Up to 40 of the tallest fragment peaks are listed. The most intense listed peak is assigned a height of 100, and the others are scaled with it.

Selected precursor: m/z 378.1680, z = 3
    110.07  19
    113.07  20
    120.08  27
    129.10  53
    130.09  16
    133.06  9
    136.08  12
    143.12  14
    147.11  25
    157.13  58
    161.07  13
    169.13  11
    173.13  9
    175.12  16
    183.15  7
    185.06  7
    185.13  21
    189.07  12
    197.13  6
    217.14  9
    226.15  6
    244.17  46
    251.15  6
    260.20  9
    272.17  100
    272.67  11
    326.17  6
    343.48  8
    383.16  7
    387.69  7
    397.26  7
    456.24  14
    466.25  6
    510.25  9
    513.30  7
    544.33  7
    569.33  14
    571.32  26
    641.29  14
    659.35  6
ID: NEDDDFHLK - confident
PTMs: none | Molecular formula: C48H69N13O19 | Calculated mass: 1131.4833 Da | Precursor error: -1.0 ppm | Bond coverage: 6 of 8 | Species: Mus musculus | Order not shown by the fragments: N1-D3
Ions assigned: 110.07 -> immonium H, 120.08 -> immonium F, 129.10 -> y1-H2O, 130.09 -> y1-NH3, 147.11 -> y1, 260.20 -> y2, 272.67 -> y4²⁺, 387.69 -> y6²⁺, 397.26 -> y3, 544.33 -> y4, 659.35 -> y5

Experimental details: The analysed material came from Mus musculus. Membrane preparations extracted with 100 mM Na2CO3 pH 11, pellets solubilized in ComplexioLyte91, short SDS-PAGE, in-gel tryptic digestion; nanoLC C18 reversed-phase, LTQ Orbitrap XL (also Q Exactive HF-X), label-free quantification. Recorded for this sample: genotype: wild type; material: intestine; extract: integral membrane fraction (carbonate-extracted); time: adult. The protease here was trypsin.